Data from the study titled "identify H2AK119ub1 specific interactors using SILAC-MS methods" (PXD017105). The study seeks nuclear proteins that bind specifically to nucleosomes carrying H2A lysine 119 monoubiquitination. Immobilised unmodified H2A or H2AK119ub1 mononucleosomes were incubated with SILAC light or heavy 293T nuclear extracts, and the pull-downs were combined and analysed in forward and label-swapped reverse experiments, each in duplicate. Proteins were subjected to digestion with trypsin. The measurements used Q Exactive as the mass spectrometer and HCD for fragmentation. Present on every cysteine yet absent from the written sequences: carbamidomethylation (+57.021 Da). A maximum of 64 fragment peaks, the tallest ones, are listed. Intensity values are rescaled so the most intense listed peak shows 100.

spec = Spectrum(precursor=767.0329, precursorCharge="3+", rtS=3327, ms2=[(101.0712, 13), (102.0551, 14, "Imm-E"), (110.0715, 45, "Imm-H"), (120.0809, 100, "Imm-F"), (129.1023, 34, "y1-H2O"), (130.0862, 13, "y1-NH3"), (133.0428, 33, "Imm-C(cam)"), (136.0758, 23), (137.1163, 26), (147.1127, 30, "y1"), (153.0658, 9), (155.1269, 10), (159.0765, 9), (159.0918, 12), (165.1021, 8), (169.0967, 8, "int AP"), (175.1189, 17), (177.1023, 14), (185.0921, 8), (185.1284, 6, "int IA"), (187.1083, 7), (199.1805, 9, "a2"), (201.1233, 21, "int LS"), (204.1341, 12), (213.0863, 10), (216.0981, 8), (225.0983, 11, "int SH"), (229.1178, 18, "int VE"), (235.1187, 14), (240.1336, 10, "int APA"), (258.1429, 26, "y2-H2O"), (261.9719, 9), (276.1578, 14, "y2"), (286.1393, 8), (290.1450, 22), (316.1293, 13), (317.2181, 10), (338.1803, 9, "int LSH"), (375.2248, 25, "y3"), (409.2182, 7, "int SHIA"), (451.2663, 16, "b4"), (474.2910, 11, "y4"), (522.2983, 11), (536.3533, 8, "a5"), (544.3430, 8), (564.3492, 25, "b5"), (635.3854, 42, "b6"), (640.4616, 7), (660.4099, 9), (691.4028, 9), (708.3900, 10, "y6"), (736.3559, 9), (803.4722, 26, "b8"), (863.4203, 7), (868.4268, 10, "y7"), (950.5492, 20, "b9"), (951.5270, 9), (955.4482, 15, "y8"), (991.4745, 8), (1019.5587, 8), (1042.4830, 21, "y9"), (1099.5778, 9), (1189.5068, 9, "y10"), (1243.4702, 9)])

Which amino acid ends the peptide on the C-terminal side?
Lysine, written K.

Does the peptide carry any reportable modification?
Modified: yes (oxidation on M11).

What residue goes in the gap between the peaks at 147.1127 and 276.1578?
Spacing 129.0451 -> glutamate (E), residue mass 129.0426.

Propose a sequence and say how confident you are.
- ILSHIAPAFCM(ox)SSCSFVVEK, probability 99%

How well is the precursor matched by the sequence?
A theoretical m/z of 767.0355 puts the error at -3.4 ppm.